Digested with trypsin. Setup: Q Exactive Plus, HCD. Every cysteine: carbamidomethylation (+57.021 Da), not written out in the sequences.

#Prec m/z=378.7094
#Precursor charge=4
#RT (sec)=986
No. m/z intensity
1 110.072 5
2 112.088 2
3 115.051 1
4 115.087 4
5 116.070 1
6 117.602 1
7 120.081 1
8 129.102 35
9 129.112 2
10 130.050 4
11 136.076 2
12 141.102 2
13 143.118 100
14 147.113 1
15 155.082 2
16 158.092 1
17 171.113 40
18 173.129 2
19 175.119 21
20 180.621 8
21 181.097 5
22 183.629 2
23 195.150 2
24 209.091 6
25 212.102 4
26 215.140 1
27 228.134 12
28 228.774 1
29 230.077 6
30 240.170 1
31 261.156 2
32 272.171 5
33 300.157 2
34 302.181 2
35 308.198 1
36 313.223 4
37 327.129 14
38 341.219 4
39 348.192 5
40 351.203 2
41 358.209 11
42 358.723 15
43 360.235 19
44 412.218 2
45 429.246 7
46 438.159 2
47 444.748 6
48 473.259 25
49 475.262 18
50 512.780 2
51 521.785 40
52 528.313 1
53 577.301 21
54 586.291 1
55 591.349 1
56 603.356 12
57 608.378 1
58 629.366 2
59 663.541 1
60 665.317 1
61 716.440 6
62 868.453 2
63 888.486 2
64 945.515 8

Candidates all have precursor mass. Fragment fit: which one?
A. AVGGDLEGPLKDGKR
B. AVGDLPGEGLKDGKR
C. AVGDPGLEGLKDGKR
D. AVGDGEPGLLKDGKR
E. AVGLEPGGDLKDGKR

E

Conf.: very high, 99%
What each peak is: a_2 at 143.118, b_2 at 171.113, y_10²⁺ at 521.785, y_9²⁺ at 473.259, y_11-H2O²⁺ at 577.301, y_1 at 175.119, y_3 at 360.235, y_4 at 475.262, y_6²⁺ at 358.723, int PGGD at 327.129, b_3 at 228.134, y_5 at 603.356, y_3²⁺ at 180.621, y_9 at 945.515, int KDGK at 429.246, y_6 at 716.440, y_8²⁺ at 444.748, int GGD at 230.077, y_10³⁺ at 348.192, a_4 at 313.223, int PGG at 212.102, b_4 at 341.219, y_5²⁺ at 302.181, int GLE at 300.157, y_8 at 888.486, int PG at 155.082, y_10-H2O²⁺ at 512.780, immonium R at 129.112, immonium R-NH3 at 112.088, y_1-NH3 at 158.092, int GG at 115.051